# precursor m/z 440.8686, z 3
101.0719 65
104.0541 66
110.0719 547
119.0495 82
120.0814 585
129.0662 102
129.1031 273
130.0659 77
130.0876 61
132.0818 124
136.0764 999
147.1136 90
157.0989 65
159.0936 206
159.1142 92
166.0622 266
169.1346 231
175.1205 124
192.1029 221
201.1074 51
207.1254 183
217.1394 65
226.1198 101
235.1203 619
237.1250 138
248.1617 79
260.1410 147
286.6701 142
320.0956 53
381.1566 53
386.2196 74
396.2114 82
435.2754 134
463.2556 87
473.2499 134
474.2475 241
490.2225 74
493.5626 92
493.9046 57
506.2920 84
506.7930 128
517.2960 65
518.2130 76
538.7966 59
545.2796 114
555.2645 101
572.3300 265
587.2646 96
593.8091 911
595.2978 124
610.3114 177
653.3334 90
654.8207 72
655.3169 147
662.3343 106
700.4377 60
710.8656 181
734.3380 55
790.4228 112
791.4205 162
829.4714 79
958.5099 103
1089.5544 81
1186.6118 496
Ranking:
- FGM(ox)DMIHSPNR	toss-up, 50%
- FGMDM(ox)IHSPNR	toss-up, 45%
Protein's organism: Acididesulfobacillus acetoxydans
Fragment assignments, taking the likeliest candidate:
175.12	y1
386.22	y3
473.25	y4
610.31	y5
587.26	y10^2
555.26	y10-CH4SO^2
104.05	imm M
110.07	imm H
120.08	imm F
Probable second peptide in the scan: VGSVPHPMEEKHFIR, charge 4, m/z 441.48; its peaks: b2 157.10, y3 435.28, y6 829.47, y8 1089.55, y9 1186.61

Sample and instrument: The biological source of the sample is Acididesulfobacillus acetoxydans. The protease here was trypsin. Measured on Orbitrap Exploris 480 (HCD).